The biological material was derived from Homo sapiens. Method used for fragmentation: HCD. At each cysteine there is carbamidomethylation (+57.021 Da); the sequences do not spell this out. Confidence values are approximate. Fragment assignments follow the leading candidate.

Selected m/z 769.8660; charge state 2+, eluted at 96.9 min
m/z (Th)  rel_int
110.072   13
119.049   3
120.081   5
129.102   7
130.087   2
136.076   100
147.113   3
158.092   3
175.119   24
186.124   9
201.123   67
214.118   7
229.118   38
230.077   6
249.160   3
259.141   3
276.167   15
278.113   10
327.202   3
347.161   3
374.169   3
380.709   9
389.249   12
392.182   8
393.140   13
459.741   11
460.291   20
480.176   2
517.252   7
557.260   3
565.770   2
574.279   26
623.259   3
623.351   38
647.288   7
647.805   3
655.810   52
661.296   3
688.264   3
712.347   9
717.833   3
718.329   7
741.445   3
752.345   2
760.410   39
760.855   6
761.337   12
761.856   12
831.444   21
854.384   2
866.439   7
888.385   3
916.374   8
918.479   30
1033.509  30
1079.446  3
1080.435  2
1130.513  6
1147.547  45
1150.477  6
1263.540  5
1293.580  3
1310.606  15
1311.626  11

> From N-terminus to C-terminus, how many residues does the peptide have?
The peptide has 13 residues.

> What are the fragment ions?
imm. H	110.072
imm. Y	136.076
y1-17	158.092
y1	175.119
a2	201.123
b2	229.118
int. ND	230.077
y2-17	259.141
y2	276.167
int. YN	278.113
b3-18	374.169
y6^2	380.709
y3	389.249
b3	392.182
int. YND	393.140
y8^2	459.741
y4	460.291
int. YNDS	480.176
y9^2	517.252
y10-17^2	565.770
y10^2	574.279
y5	623.351
y11-17^2	647.288
y11^2	655.810
y12^2	712.347
y6	760.410
precursor-18^2	760.855
y7	831.444
a8	888.385
b8	916.374
y8	918.479
y9	1033.509
b9	1079.446
y10-17	1130.513
y10	1147.547
b10	1150.477
y11-17	1293.580
y11	1310.606

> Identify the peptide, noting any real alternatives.
DLYNDSAHYALTR
Match confidence: 99%

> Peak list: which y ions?
y1, y2, y3, y4, y5, y6, y7, y8, y9, y10, y11 and y12.